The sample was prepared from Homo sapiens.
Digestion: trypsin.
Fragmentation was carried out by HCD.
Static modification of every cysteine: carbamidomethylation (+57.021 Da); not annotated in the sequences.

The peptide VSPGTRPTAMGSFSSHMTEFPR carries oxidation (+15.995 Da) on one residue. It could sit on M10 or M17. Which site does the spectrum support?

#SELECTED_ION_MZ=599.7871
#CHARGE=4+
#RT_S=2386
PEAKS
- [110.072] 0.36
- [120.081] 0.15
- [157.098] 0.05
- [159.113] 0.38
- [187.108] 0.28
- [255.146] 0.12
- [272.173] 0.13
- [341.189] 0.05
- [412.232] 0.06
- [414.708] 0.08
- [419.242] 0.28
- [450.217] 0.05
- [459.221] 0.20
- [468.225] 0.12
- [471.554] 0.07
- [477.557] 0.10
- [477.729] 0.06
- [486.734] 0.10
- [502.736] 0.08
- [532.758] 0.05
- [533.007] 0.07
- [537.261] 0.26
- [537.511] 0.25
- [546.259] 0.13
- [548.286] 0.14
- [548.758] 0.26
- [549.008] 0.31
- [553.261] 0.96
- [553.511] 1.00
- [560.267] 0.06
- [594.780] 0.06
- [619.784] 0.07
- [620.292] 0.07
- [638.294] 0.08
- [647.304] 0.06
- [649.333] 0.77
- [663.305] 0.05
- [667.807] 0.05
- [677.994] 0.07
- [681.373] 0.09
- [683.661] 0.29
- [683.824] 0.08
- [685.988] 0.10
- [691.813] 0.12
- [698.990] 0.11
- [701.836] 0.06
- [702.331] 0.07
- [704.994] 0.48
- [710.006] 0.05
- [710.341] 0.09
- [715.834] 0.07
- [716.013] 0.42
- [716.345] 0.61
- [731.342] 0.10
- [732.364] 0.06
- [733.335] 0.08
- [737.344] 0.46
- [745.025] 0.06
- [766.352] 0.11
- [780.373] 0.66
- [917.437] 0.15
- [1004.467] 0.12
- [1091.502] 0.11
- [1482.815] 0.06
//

It is on M10, making the peptide VSPGTRPTAM[+15.9949]GSFSSHMTEFPR. Checked against y7²⁺ at 459.221, y6 at 780.373 and y7 at 917.437: M10 fits, no fit for M17.

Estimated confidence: 0.99
Assigned peaks:
mz,ion
553.511,y20⁴⁺+i
553.261,y20⁴⁺
649.333,y5
780.373,y6
704.994,y19³⁺
737.344,y20³⁺
159.113,a2
110.072,immonium H
187.108,b2
419.242,y3
459.221,y7²⁺
120.081,immonium F
917.437,y7
548.286,y4
546.259,y9²⁺
272.173,y2
255.146,y2-NH3
1004.467,y8
691.813,y12²⁺
1091.502,y9
766.352,y21³⁺
685.988,y18³⁺
731.342,b15-H2O²⁺
502.736,y8²⁺
619.784,y10²⁺
412.232,int(PGTR)
450.217,y7-H2O²⁺
663.305,y11²⁺